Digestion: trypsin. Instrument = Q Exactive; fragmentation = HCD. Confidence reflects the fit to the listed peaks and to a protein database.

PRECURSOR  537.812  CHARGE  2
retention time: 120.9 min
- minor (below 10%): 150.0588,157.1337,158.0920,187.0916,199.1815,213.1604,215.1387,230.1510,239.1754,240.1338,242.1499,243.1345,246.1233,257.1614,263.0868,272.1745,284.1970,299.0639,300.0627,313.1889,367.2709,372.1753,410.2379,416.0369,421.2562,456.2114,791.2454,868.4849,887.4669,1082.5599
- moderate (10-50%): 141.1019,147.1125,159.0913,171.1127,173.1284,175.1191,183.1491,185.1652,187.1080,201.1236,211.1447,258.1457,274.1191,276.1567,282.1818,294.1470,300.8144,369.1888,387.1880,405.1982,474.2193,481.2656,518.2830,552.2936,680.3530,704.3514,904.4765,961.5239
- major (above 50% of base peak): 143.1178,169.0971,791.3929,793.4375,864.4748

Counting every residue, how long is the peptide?
The peptide is 9 residues long.

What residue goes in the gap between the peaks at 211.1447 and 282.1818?
The residue matching the gap of 71.0371 is alanine (A), residue mass 71.0371.

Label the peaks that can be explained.
y1: 175.1191
y3: 421.2562
y4: 552.2936
y5: 680.3530
y6: 793.4375
y7: 864.4748
y8: 961.5239
y8(2+): 481.2656
b2: 211.1447
b3: 282.1818
y1-17: 158.0920
y2-17: 257.1614
a2: 183.1491
ALQ internal: 313.1889
PALQ internal: 410.2379

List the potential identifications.
#1 LPALQMFVR	99%
Probably co-isolated: GLLSWIEEK, 2+, precursor 537.80. Ions: y1 147.1125, b2 171.1127, y2 276.1567, b3 284.1970, y3 405.1982, y4 518.2830, y6 791.3929, y7 904.4765